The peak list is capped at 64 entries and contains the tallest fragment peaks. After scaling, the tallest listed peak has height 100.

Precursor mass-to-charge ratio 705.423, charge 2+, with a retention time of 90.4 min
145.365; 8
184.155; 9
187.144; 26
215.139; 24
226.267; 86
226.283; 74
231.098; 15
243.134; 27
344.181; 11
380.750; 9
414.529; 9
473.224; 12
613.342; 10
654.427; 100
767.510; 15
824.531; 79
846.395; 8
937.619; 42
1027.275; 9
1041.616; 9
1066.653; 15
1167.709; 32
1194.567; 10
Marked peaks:
* 215.14 = a2
* 231.10 = internal ET
* 243.13 = b2
* 344.18 = b3
* 473.22 = b4
* 654.43 = y6
* 767.51 = y7
* 824.53 = y8
* 937.62 = y9
* 1066.65 = y10
* 1167.71 = y11
Peptide call: LETEIGIPIVVAR
Match confidence: 99%
PTMs: none; Elemental formula: C64H112N16O19; Protein match: Light-independent protochlorophyllide reductase subunit N (chlN, P29683); Location: 203-215; Organism: Chlamydomonas reinhardtii; Order not shown by the fragments: L1-E2, P8-R13

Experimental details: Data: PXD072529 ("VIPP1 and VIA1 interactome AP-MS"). The study covers Synechocystis sp. PCC 6803 and Chlamydomonas reinhardtii. Digestion: trypsin. The fragmentation method was HCD.